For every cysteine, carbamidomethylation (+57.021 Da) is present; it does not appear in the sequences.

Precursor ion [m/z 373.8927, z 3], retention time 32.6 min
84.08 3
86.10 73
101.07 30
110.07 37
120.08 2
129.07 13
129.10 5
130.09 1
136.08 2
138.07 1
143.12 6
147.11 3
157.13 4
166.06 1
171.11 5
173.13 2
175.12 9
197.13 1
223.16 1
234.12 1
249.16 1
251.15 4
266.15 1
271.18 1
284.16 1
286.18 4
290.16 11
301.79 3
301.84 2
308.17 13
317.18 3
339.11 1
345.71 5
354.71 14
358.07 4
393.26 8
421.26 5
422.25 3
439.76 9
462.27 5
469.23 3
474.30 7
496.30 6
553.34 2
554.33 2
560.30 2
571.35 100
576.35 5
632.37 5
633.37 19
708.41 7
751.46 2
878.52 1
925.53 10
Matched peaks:
* 175.12 = y1
* 474.30 = y4
* 571.35 = y5
* 286.18 = y5²⁺
* 708.41 = y6
* 354.71 = y6²⁺
* 878.52 = y8
* 439.76 = y8²⁺
* 496.30 = y9²⁺
* 129.07 = b2
* 271.18 = y2-NH3
* 553.34 = y5-H2O
* 554.33 = y5-NH3
* 345.71 = y6-H2O²⁺
* 101.07 = a2
* 143.12 = int. LG-CO
* 171.11 = int. LG
* 223.16 = int. LH-CO
* 251.15 = int. LH
* 266.15 = int. PSV-H2O
* 284.16 = int. PSV
* 308.17 = int. GLH
* 421.26 = int. LGLH
* 86.10 = immonium L/I
* 110.07 = immonium H
Best candidate: GALGLHPSVLR
Est. probability: 99%
Formula: C50H86N16O13 | Monoisotopic mass: 1118.6560 Da | Mass error: +0.2 ppm | Explained intensity: 76% | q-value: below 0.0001 | Taxon: Sordaria macrospora | Neutral mass: 1118.656 Da | Order taken from the database: G1-A2, G4-L5, S8-L10

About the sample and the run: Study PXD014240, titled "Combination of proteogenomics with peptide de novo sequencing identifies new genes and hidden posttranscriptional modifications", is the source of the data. The sample originates from Sordaria macrospora. The sample: strain: R19027 (wild type); genotype: wild type; genome: PRJNA391581; material: mycelium; time: 7 days; medium: BMM liquid medium; method: trypsin digestion, pH 8. Peptides were generated by digestion with trypsin.